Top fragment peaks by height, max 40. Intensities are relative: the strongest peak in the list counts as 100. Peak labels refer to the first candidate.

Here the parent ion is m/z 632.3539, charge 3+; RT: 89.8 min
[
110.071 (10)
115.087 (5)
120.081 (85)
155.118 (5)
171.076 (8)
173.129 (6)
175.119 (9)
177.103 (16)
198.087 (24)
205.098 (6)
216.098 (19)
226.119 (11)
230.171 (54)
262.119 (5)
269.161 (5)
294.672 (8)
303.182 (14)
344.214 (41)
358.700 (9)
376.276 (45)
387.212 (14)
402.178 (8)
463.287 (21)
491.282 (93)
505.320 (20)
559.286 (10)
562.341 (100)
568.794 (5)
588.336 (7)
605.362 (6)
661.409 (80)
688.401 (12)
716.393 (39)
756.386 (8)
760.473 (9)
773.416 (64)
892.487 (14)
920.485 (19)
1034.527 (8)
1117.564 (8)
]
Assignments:
376.276,y1 +K(+229.16)
505.320,y2 +E
562.341,y3 +G
661.409,y4 +V
760.473,y5 +V
344.214,b1 +(+229.16)-N
491.282,b2 +F
588.336,b3 +P
716.393,b4 +Q
773.416,b5 +G
920.485,b6 +F
1034.527,b7 +N
756.386,b5-17
1117.564,b8-18
463.287,a2
688.401,a4
892.487,a6
177.103,int GF-28
198.087,int NT-18
205.098,int GF
216.098,int NT
226.119,int PQ
262.119,int FN
120.081,imm. F
230.171,tag ion
Call: (+229.16)-NFPQGFNTVVGEK(+229.16) [99%]
Molecular formula: C81[13C]8H137N19[15N]2O24; Theoretical neutral mass: 1894.0354 Da; Precursor mass error: +2.3 ppm; Intensity explained: 87%; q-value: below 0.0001; From protein: ATP-binding cassette sub-family B member 10, mitochondrial (ABCB10, Q9NRK6); Observed mass: 1894.040 Da; Residues whose order the peaks leave open: none

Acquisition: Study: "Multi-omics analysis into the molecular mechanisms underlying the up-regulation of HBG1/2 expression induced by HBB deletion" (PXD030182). The biological source of the sample is Homo sapiens. Experimental condition: strain: HUDEP2; material: cells; mixed conditions: wild type and HBB knockout. Digestion of the proteins employed trypsin. Instrument: LTQ Orbitrap, HCD.